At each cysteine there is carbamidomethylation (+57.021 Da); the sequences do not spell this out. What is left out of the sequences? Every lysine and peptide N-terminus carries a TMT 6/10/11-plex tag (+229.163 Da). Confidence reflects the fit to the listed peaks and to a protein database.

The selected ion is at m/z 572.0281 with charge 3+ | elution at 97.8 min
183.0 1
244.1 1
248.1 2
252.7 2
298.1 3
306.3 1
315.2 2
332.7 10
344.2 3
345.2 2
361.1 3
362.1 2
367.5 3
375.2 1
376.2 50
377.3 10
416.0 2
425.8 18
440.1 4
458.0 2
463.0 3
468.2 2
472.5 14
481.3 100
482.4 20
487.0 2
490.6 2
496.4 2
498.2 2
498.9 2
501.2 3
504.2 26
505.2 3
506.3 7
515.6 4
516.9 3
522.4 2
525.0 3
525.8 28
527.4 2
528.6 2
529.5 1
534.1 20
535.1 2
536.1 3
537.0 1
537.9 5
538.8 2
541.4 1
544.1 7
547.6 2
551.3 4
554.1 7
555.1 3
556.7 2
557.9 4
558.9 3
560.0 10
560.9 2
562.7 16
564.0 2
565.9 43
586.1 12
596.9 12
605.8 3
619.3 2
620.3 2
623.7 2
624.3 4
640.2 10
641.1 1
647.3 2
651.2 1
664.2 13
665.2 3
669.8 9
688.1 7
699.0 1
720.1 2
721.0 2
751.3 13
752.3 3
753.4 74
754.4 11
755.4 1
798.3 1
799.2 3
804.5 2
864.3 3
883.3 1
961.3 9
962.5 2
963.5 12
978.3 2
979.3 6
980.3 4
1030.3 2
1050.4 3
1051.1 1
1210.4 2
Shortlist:
1. LLALLPLSCQK | confident
Molecular formula: C73[13C]8H142N16[15N]2O19S
Monoisotopic mass: 1713.0628 Da
Precursor error: -0.2 ppm
Explained intensity: 63%
Cleavages seen: 8 of 10
Protein match: Sodium-dependent multivitamin transporter (Slc5a6, Q5U4D8)
Protein positions: 567-577
Order not fixed by the main ion series: L1-A3
Fragment assignments: y(2)++ 252.7 | y(3)++ 332.7 | y(1) 376.2 | b(6)++ 425.8 | y(6)++ 481.3 | y(2) 504.2 | y(2) M+1 505.2 | b(8)++ 525.8 | b(3) 527.4 | y(7)++ 537.9 | prec-H2O+++ 565.9 | b(9)-H2O++ 596.9 | b(9)++ 605.8 | b(4) 640.2 | b(4) M+1 641.1 | y(3) 664.2 | y(3) M+1 665.2 | b(10)++ 669.8 | y(4) 751.3 | y(4) M+1 752.3 | b(5) 753.4 | b(5) M+1 754.4 | y(5) 864.3 | y(6) 961.3 | y(6) M+1 962.5 | b(7) 963.5

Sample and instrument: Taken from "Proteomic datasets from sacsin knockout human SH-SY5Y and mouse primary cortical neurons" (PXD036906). The analysed material came from Mus musculus. Proteolytic enzyme: trypsin. Ion dissociation was performed by CID. MS2 resolution: low (0.5 m/z tolerance).